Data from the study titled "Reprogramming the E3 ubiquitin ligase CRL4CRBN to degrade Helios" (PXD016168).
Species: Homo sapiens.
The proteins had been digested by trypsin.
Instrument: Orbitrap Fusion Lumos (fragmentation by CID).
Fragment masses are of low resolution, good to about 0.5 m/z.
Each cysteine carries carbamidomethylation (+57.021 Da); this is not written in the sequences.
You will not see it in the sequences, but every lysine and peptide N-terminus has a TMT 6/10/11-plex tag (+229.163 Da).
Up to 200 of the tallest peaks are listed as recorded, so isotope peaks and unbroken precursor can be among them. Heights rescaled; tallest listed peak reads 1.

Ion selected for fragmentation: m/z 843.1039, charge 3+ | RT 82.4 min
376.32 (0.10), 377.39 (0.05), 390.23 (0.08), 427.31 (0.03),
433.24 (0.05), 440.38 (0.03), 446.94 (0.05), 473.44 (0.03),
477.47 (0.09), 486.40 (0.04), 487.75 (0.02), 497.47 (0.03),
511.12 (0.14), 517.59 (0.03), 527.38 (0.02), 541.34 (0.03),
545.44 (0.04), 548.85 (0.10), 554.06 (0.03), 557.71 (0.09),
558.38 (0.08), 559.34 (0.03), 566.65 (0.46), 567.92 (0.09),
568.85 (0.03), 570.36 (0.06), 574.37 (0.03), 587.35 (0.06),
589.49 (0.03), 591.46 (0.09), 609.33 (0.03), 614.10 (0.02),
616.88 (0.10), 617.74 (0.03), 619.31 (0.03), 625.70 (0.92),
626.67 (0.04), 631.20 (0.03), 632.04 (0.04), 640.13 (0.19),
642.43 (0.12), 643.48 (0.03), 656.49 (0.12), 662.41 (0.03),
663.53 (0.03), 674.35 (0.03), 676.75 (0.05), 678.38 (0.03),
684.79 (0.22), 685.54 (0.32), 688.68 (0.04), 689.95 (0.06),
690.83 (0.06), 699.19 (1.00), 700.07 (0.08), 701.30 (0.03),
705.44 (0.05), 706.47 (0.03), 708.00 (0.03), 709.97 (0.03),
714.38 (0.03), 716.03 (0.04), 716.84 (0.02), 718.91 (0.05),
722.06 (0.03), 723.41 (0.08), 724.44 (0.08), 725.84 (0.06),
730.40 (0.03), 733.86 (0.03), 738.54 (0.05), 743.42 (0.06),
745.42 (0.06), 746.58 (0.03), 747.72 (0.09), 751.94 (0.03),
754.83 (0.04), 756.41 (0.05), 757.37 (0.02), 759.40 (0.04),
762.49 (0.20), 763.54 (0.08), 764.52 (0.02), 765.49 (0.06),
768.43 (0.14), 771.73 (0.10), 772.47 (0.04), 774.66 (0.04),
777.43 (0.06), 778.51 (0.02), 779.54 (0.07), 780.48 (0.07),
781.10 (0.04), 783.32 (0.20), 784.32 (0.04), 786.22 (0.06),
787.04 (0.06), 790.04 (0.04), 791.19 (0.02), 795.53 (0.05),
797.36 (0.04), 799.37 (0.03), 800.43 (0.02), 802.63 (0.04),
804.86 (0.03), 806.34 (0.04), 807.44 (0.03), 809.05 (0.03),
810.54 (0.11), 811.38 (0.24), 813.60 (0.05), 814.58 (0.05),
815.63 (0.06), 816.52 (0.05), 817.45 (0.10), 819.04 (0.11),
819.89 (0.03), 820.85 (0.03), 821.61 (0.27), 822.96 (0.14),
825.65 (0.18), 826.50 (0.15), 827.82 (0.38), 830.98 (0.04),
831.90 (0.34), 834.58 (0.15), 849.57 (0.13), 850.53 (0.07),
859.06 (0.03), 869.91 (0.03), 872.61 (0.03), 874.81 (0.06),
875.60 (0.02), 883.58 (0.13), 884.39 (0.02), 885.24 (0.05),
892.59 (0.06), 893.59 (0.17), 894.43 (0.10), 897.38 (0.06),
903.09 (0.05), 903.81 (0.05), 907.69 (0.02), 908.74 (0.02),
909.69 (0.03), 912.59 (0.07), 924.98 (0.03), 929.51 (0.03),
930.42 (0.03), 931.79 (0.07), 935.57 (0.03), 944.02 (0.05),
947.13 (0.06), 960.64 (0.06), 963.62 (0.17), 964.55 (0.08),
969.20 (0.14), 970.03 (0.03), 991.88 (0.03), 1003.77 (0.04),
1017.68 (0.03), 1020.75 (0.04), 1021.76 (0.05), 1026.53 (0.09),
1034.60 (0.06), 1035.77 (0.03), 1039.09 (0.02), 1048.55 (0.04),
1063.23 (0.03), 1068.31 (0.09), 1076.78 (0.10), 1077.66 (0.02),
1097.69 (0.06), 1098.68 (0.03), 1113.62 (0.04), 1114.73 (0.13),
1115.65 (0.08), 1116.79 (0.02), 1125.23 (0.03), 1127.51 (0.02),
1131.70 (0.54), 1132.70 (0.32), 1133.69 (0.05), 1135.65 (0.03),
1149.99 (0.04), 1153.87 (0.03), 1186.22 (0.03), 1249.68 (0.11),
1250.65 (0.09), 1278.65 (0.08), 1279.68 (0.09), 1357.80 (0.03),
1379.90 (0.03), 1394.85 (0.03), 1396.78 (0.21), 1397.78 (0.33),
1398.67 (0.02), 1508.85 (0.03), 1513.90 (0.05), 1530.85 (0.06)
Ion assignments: 376.32: y(1); 477.47: y(2); 591.46: y(3); 705.44: y(4); 762.49: y(5); 849.57: y(6); 963.62: y(7); 1034.60: y(8); 1131.70: y(9); 566.65: y(9)++; 1278.65: y(10); 640.13: y(10)++; 440.38: b(2); 527.38: b(3); 642.43: b(4); 779.54: b(5); 892.59: b(6); 511.12: b(7)++; 567.92: b(8)++; 1249.68: b(9); 625.70: b(9)++; 1396.78: b(10); 699.19: b(10)++; 747.72: b(11)++; 783.32: b(12)++; 883.58: b(14)++; 969.20: b(16)++; 1076.78: b(18)++; 643.48: b(4) iso1; 763.54: y(5) iso1; 850.53: y(6) iso1; 964.55: y(7) iso1; 1035.77: y(8) iso1; 1132.70: y(9) iso1; 1250.65: b(9) iso1
Proposed peptides:
1) PLSDHLQNDFPANSGNNTK - confident
Mods: only the fixed ones; Chemical formula: C103[13C]8H173N29[15N]2O36; Precursor error: +1.2 ppm; Intensity explained: 39%; Cleavages seen: 17 of 18; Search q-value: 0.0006; Organism: Homo sapiens